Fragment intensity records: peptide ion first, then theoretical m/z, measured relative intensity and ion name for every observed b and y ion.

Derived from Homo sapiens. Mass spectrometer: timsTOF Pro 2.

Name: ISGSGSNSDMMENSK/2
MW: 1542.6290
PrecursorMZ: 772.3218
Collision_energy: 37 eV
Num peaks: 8
477.23 531 y4
608.27 293 y5
739.31 657 y6
854.34 489 y7
941.37 622 y8
1055.41 999 y9
1199.47 419 y11
1343.52 349 y13

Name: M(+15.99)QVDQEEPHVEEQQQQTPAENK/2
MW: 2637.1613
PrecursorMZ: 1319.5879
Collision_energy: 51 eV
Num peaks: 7
390.20 999 y3
558.29 644 y5
659.34 907 y6
787.39 815 y7
1209.52 802 b10
1429.66 946 y12
1467.61 802 b12

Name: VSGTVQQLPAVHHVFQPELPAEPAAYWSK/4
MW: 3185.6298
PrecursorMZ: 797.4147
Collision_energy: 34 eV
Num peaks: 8
560.28 806 y10++
813.45 728 b8
822.41 824 y7
864.96 626 b16++
951.46 819 y8
1034.55 999 b19++
1119.55 752 y10
1183.12 614 b22++